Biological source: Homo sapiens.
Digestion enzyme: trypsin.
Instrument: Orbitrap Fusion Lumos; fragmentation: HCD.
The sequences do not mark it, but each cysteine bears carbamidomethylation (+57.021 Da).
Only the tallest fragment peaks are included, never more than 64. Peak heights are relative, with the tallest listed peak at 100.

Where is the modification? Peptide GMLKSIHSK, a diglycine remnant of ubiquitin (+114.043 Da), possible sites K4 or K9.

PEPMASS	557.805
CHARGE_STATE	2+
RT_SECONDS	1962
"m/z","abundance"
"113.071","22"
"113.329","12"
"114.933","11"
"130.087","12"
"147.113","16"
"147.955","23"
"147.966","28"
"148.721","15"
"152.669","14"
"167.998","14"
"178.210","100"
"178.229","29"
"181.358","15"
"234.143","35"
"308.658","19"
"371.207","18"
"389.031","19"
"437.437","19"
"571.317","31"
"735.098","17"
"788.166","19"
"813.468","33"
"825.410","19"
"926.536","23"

site: K4 | peptide: GMLK(gg)SIHSK. Checked against y2 at 234.143, y3 at 371.207 and y5 at 571.317: K4 fits, no fit for K9.

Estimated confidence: 99%
Peak annotations:
130.087: y1-NH3
147.113: y1
234.143: y2
371.207: y3
571.317: y5
813.468: y6
926.536: y7